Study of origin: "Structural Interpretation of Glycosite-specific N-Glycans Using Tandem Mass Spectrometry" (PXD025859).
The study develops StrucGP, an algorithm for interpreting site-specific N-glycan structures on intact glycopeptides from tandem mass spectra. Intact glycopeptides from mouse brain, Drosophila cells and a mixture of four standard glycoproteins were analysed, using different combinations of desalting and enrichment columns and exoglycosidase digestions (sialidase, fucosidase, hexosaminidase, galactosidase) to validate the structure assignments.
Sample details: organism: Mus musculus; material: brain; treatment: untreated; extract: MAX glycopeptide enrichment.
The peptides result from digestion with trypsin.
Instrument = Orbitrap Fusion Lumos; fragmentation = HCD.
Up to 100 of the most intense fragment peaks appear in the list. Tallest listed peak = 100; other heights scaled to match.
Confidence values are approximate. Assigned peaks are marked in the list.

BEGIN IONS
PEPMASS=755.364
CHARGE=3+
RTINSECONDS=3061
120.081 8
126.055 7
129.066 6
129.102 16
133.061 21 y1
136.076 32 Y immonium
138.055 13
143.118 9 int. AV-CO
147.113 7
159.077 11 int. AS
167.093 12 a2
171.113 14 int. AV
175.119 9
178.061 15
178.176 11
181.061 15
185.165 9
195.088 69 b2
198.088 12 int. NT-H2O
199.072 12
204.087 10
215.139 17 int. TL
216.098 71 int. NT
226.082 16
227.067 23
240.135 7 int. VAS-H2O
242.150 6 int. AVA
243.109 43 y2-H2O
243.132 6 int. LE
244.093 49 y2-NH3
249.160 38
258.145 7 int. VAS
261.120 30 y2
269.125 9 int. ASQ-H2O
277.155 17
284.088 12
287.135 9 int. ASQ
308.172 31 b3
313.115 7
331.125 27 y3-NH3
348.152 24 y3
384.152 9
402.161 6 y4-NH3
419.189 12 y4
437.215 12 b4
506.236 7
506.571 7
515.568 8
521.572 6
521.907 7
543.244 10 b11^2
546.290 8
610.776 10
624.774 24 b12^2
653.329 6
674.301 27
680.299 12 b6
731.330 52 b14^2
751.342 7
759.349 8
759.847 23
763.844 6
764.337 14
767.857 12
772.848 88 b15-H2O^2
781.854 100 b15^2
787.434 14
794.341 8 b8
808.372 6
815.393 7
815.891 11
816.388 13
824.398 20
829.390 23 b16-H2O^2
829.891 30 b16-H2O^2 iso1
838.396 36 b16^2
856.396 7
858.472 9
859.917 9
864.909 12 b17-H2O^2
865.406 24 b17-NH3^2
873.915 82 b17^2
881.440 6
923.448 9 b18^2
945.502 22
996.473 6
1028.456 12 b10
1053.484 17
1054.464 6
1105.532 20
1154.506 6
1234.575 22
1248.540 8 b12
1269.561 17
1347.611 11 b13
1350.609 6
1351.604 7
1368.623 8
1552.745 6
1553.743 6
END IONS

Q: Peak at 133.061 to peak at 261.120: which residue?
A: Spacing 128.059 -> glutamine (Q), residue mass 128.059.

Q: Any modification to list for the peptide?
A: No, none to report.

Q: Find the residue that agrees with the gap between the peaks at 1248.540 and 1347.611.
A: The difference is 99.071, which corresponds to valine (V), residue mass 99.068.

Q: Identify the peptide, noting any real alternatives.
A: GHLENEGGPHGYVNTLAVASQN (confident, 99%)

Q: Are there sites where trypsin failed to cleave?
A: There are none.

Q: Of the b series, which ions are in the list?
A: b2, b3, b4, b6, b8, b10, b11, b12, b13, b14, b15, b16, b17 and b18.

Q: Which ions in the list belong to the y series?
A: y1, y2, y3 and y4.